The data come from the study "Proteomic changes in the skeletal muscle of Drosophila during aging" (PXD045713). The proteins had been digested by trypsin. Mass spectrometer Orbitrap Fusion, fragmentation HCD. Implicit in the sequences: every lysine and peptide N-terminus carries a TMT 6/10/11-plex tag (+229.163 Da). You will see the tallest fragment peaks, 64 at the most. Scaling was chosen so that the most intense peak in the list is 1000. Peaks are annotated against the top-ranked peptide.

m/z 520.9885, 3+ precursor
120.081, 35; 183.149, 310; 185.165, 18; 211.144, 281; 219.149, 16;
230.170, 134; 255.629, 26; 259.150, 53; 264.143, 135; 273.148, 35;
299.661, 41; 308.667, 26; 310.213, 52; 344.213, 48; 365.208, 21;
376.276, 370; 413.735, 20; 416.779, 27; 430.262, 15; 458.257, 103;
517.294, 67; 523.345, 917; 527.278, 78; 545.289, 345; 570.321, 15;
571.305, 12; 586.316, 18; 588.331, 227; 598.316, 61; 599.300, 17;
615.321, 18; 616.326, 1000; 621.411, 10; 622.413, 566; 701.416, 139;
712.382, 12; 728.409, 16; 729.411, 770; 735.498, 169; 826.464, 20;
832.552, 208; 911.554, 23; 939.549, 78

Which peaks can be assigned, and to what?
y1 = 376.28, y2 = 523.35, y3 = 622.41, y4 = 735.50, y5 = 832.55, y5++ = 416.78, b1 = 344.21, b2 = 458.26, b3 = 545.29, b4 = 616.33, b5 = 729.41, b6 = 826.46, b7 = 939.55, b3-H2O = 527.28, b4-H2O = 598.32, b4-NH3 = 599.30, b5-NH3 = 712.38, a2 = 430.26, a3 = 517.29, a4 = 588.33, a5 = 701.42, a7 = 911.55, internal-LP-CO = 183.15, internal-LP = 211.14, internal-PLV = 310.21, Imm-F = 120.08, intact tag = 230.17

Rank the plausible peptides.
NNSALPLVFK [confident, 99%]

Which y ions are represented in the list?
y1, y2, y3, y4 and y5.